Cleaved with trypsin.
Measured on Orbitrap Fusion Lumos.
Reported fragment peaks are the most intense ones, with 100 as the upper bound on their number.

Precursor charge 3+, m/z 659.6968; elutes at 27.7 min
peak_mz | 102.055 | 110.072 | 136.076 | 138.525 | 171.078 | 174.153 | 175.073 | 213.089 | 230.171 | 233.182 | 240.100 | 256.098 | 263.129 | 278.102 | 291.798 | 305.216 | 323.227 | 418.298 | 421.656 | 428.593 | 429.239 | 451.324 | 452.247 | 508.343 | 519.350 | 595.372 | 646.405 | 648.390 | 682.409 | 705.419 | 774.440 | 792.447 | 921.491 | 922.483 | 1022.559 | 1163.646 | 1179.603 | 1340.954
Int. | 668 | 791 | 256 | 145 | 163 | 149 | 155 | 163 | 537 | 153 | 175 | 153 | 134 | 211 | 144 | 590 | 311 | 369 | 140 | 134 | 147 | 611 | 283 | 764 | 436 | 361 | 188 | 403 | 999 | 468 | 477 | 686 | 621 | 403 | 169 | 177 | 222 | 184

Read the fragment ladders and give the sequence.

Given a precursor m/z of 659.6968 and a charge of 3+, the neutral mass equals 1976.069 Da.

y series | from C-terminus | start H2O + H+ (19.018):
y1 451.324: +432.306 = K(+304.21)
y2 508.343: +57.019 = G
y3 595.372: +87.029 = S
y4 682.409: +87.037 = S
From the last y ion up to MH+: 1294.67 = a gap that this step does not resolve

Series: b; read from: N-terminus; start: a proton (1.007):
b1 418.298: +417.291 = L/I with the terminal +304.21
b2 519.350: +101.052 = T
b3 648.390: +129.040 = E
b4 705.419: +57.029 = G
b5 792.447: +87.028 = S
b6 921.491: +129.044 = E

Across the two ladders, b 921.491 to the complement of y 682.409: 374.18 = a gap that this step does not resolve

These steps get as far as [+304.2071]-LTEGSE<gap 374.18>SSGK[+304.2071], leaving the gaps open. L is written for L/I.

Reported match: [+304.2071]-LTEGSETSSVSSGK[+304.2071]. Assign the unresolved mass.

The gap of 374.18 is TSSV, calculated 374.180.
Total: 1976.056 Da calculated, 1976.069 Da from the precursor.

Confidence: very high, 99%
Fragment assignments:
y1+	451.324
y2+	508.343
y3+	595.372
y4+	682.409
b1+	418.298
b2+	519.350
b3+	648.390
b4+	705.419
b5+	792.447
b6+	921.491
b5-H2O+	774.440
SS internal	175.073
immonium E	102.055
tag ion	305.216